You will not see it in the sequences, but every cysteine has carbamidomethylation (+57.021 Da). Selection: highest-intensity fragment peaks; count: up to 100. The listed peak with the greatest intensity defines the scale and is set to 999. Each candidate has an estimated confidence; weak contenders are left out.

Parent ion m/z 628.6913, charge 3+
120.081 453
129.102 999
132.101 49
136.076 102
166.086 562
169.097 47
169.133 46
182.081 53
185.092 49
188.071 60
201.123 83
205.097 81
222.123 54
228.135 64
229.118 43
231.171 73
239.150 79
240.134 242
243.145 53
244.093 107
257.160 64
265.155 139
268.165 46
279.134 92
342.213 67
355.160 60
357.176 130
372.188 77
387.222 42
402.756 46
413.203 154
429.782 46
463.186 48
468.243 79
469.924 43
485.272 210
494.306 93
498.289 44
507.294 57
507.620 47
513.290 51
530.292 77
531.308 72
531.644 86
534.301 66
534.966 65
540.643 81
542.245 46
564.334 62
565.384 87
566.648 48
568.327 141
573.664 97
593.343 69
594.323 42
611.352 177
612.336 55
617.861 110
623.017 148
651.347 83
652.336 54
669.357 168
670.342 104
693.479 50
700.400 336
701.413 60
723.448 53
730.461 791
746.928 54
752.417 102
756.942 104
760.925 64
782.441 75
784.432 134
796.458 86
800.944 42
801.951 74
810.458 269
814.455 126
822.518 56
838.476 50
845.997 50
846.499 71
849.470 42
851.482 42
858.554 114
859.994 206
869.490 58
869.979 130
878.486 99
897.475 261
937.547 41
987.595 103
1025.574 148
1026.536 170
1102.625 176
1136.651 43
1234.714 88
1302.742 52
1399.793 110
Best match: KQDLPSLDEKPRIVVF (firm)
Calculated monoisotopic mass: 1883.0516 Da
Mass error: +0.2 ppm
Explained intensity: 58%
Cleavages seen: 13 of 15
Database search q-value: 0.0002
Protein: Heat shock protein 105 kDa (HSPH1, Q92598)
Position in protein: 185-200
Protein's organism: Homo sapiens
Precursor neutral mass: 1883.052 Da
Order taken from the database: P11-I13
Labelled peaks:
y1+: 166.086
y2+: 265.155
y6+: 730.461
y7+: 858.554
y7++: 429.782
y8+: 987.595
y8++: 494.306
y9+: 1102.625
y11+: 1302.742
y12+: 1399.793
y12++: 700.400
y13++: 756.942
y14++: 814.455
y15++: 878.486
b2+: 257.160
b3+: 372.188
b4+: 485.272
b6+: 669.357
b7+: 782.441
b8+: 897.475
b13++: 760.925
b14++: 810.458
b15++: 859.994
y15-NH3++: 869.979
b2-H2O+: 239.150
b2-NH3+: 240.134
b2-H2O++: 120.081
b3-NH3+: 355.160
b4-NH3+: 468.243
b6-H2O+: 651.347
b6-NH3+: 652.336
b13-NH3++: 752.417
b14-NH3++: 801.951
b15-NH3++: 851.482
p-NH3+++: 623.017
int PS: 185.092
int SL: 201.123
int DL: 229.118
int QD: 244.093
int QDL: 357.176
int DLPS: 413.203
int PSLDE: 542.245
int PRIVV: 565.384
int PSLDEK: 670.342

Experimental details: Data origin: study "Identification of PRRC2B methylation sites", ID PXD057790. Species: Homo sapiens. The study asks whether arginines in the RG-rich regions of the human RNA-binding protein PRRC2B are methylated. HA-tagged PRRC2B was immunoprecipitated from transfected HEK 293T cells, digested with chymotrypsin and analysed by LC-MS/MS to map methylated arginines. The sample: strain: HEK 293T; extract: chymotrypsin digest. Digestion was done with chymotrypsin. The instrument was Q Exactive, and the fragmentation method was HCD.